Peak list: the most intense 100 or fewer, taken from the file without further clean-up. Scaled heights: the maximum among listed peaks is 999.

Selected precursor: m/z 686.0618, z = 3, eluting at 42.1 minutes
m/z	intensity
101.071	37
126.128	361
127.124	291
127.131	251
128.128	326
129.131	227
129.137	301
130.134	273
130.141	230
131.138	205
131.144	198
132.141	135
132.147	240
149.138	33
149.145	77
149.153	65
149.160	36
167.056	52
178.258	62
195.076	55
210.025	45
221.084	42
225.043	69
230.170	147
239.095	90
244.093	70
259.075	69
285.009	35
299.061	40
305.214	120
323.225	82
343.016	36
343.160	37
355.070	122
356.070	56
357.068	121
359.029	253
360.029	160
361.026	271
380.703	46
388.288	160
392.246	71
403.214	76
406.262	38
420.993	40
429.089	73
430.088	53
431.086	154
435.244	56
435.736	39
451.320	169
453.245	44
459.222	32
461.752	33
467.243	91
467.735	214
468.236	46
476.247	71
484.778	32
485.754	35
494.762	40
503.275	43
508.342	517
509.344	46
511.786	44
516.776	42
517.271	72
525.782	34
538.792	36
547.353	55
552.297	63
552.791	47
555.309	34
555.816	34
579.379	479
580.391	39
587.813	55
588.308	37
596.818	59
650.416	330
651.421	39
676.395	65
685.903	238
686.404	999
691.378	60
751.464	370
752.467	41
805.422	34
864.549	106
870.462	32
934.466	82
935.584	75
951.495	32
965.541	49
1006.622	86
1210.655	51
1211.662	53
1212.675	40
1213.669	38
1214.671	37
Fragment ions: 451.320 y1, 508.342 y2, 579.379 y3, 650.416 y4, 751.464 y5, 864.549 y6, 935.584 y7, 1006.622 y8, 951.495 b5, 476.247 b5 2+, 525.782 b6 2+, 596.818 b8 2+, 259.075 b2-NH3, 691.378 b3-NH3, 805.422 b4-NH3, 403.214 b4-NH3 2+, 934.466 b5-NH3, 467.243 b5-H2O 2+, 467.735 b5-NH3 2+, 516.776 b6-H2O 2+, 517.271 b6-NH3 2+, 552.297 b7-H2O 2+, 552.791 b7-NH3 2+, 587.813 b8-H2O 2+, 588.308 b8-NH3 2+, 101.071 a1, 244.093 internal-NE, 343.160 internal-NEV, 547.353 internal-K[+304.2071]N, 676.395 internal-K[+304.2071]NE, 305.214 whole tag, 126.128 tag reporter, 127.124 tag reporter, 127.131 tag reporter, 128.128 tag reporter, 129.131 tag reporter, 129.137 tag reporter, 130.134 tag reporter, 130.141 tag reporter, 131.138 tag reporter, 131.144 tag reporter, 132.141 tag reporter, 132.147 tag reporter, 468.236 b5-NH3 2+ isotope, 509.344 y2 isotope, 651.421 y4 isotope, 752.467 y5 isotope
Candidates:
1. QM[+15.9949]K[+304.2071]NEVAALTAAGK[+304.2071] (99%)
PTMs: oxidation on M2, a TMTpro tag on K3 and a TMTpro tag on K14; Elemental formula: C76[13C]14H156N20[15N]4O27S; Monoisotopic mass: 2055.1644 Da; Matched intensity: 60%; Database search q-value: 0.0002; From protein: ATP synthase F(1) complex subunit gamma, mitochondrial (Atp5f1c, Q91VR2); Organism: Mus musculus; Measured neutral mass: 2055.164 Da; Stretches of unproven order: Q1-E5

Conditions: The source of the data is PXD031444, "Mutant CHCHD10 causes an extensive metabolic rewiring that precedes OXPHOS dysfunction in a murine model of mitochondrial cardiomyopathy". The sample was prepared from Mus musculus. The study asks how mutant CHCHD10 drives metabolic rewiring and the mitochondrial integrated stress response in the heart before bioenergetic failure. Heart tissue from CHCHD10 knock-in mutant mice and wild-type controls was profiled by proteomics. Sample details: material: heart. For digestion, trypsin was used. Instrument: Orbitrap Fusion Lumos; fragmentation: HCD.